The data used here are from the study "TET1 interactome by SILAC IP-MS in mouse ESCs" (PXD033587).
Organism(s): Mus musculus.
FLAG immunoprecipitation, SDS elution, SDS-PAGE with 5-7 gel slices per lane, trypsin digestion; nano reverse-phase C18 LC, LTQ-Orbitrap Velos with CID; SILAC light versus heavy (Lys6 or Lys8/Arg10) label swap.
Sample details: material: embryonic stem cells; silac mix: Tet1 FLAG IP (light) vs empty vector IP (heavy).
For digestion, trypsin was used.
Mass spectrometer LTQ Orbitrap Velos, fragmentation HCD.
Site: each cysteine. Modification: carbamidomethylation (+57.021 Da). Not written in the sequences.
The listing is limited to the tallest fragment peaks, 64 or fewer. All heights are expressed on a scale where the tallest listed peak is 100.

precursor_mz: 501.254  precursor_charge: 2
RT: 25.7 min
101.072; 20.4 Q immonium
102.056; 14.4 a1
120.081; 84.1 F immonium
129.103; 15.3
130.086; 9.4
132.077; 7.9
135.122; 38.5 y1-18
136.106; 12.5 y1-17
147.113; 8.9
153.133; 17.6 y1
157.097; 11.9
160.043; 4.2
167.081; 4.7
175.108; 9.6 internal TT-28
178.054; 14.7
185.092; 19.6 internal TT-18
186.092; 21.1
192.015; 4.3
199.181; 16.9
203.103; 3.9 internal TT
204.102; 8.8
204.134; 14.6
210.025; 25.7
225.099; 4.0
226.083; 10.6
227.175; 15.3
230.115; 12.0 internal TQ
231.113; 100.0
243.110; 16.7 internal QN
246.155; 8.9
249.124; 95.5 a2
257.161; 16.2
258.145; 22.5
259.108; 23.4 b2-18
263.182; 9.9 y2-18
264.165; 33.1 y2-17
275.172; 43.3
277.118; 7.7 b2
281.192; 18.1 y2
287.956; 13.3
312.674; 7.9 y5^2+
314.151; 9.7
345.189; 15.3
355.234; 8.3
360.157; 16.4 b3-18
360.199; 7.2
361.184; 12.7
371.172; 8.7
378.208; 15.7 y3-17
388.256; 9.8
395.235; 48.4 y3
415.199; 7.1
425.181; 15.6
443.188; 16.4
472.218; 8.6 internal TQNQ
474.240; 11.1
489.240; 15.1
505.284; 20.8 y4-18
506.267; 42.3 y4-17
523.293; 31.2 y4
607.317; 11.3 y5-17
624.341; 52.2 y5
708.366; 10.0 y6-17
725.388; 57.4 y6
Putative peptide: EFTTQNQK(+6)
Certainty: 0.99
Could also be: none in contention
Mods: a heavy SILAC label on K8
Formula: C36[13C]6H66N12O16
Theoretical neutral mass: 1000.4921 Da
Cleavages seen: 6 of 7
Protein: LIM domain and actin-binding protein 1 (Lima1, Q9ERG0)
Species: Mus musculus